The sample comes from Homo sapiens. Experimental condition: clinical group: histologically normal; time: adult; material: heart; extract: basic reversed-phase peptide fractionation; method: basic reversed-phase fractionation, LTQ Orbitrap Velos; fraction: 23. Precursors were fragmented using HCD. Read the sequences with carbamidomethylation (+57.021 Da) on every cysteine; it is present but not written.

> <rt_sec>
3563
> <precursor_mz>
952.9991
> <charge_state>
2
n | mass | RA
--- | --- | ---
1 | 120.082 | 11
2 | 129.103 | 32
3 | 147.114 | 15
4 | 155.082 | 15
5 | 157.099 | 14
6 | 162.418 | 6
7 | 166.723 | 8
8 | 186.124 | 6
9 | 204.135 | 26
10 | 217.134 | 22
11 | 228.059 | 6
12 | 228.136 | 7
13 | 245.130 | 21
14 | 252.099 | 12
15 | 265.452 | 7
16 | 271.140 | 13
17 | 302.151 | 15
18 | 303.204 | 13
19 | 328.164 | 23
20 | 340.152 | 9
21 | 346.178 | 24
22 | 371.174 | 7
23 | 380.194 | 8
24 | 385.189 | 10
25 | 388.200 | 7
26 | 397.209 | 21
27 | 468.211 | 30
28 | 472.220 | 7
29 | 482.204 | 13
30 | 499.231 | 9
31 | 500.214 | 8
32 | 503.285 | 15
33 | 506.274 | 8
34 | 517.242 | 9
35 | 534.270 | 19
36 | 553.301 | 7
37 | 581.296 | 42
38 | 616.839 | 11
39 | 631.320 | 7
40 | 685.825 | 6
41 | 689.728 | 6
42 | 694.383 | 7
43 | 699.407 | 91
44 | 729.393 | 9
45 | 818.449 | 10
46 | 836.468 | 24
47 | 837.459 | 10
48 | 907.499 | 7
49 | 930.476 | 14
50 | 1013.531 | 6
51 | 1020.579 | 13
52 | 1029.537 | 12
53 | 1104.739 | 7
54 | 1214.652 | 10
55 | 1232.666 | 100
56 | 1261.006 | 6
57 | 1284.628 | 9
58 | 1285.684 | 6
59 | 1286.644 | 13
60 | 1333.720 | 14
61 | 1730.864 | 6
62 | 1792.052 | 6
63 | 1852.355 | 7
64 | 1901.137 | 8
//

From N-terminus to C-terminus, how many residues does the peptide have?
18 residues long.

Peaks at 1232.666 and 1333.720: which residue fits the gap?
Observed 101.054, residue mass 101.048, matched to threonine (T).

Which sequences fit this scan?
[Carbamyl]-INGPFTPDLAHPVAEVGK (firm)

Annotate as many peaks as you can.
120.082 (imm F); 129.103 (a1); 147.114 (y1); 155.082 (GP internal); 157.099 (b1); 186.124 (y2-18); 204.135 (y2); 217.134 (PF-28 internal); 245.130 (PF internal); 271.140 (b2); 302.151 (GPF internal); 303.204 (y3); 328.164 (b3); 346.178 (PFT internal); 397.209 (PDLA internal); 503.285 (y5); 534.270 (PDLAH internal); 553.301 (PVAEVG internal); 616.839 (y12^2); 631.320 (PDLAHP internal); 699.407 (y7); 818.449 (y8-18); 836.468 (y8); 907.499 (y9); 1214.652 (y12-18); 1232.666 (y12); 1333.720 (y13)

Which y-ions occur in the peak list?
y1, y2, y3, y5, y7, y8, y9, y12 and y13.

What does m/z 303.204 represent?
That's y3 at m/z 303.204, in other words the last 3 residues (VGK), charge 1+.

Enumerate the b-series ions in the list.
b1, b2 and b3.

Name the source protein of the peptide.
Aconitate hydratase, mitochondrial (ACO2, Q99798), residues 349 to 366.